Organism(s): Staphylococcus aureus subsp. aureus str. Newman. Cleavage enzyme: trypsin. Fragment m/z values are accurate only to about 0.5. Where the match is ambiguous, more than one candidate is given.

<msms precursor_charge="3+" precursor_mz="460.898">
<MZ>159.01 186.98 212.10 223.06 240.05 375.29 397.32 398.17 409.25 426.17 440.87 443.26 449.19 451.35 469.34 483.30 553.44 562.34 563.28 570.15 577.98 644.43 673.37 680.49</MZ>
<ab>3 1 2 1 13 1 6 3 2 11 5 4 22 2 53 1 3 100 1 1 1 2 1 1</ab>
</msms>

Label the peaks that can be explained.
m/z 397.32: y_6++
m/z 440.87: y_7++
m/z 469.34: y_8++
m/z 562.34: y_9++
m/z 553.44: y_9-H2O++
m/z 240.05: b_2-H2O+
m/z 426.17: b_3-H2O+
m/z 159.01: immonium W

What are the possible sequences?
{"EQWGSLEEFKK": "confident"}

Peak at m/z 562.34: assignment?
Ion y_9++ is the peak at m/z 562.34: the last 9 residues (WGSLEEFKK), charge 2+.

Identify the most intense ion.
m/z 562.34 = y_9++; the last 9 residues (WGSLEEFKK), charge 2+.

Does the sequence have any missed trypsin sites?
Yes, 1: after K10.

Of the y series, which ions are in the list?
y6, y7, y8 and y9.